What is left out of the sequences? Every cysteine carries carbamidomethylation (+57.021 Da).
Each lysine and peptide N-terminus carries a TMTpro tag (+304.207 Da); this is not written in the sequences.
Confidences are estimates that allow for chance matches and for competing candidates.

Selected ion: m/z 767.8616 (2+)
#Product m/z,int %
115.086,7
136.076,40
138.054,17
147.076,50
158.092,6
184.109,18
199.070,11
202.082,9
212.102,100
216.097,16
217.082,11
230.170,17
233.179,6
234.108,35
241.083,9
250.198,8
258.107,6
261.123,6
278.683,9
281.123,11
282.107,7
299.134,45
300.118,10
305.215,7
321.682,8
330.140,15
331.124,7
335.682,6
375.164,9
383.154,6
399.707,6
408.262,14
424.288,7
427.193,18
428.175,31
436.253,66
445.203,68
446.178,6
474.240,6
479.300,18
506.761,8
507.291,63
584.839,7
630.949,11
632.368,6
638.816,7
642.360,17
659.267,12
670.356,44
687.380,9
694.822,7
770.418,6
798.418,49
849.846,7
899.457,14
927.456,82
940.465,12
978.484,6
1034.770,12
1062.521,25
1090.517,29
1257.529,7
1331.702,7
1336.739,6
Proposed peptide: MAYQEYPNSQ
P(correct): 0.99
Alternatives: -
Calculated monoisotopic mass: 1533.7094 Da | Mass error: -0.5 ppm | Intensity explained: 77% | Bond coverage: 8 of 9 | From protein: Microtubule-associated protein 4 (MAP4, P27816) | Residues: 108-117 | Species: Homo sapiens | Measured neutral mass: 1533.709 Da | Termini: one end was not made by the enzyme | Residues whose order the peaks leave open: P7-N8
Assignments: 136.08 -> immonium Y, 147.08 -> y1, 184.11 -> int(PN-CO), 202.08 -> int(NS), 212.10 -> int(PN), 216.10 -> y2-H2O, 217.08 -> y2-NH3, 234.11 -> y2, 258.11 -> int(QE), 261.12 -> int(YP), 281.12 -> int(PNS-H2O), 299.13 -> int(PNS), 305.22 -> whole tag, 330.14 -> y3-H2O, 331.12 -> y3-NH3, 375.16 -> int(YPN), 408.26 -> a1, 427.19 -> y4-H2O, 428.18 -> y4-NH3, 436.25 -> b1, 445.20 -> y4, 479.30 -> a2, 507.29 -> b2, 642.36 -> a3, 670.36 -> b3, 770.42 -> a4, 798.42 -> b4, 899.46 -> a5, 927.46 -> b5, 1062.52 -> a6, 1090.52 -> b6

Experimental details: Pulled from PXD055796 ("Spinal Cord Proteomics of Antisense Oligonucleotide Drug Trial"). The analysed material came from Homo sapiens. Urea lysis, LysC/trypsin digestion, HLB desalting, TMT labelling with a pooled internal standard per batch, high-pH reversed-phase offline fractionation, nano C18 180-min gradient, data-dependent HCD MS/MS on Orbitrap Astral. Recorded for this sample: run type: fraction series; material: spinal cord tissue; extract: high-pH reversed-phase peptide fraction; fraction: 56. Cleavage enzyme: trypsin. Measured on Orbitrap Astral (HCD).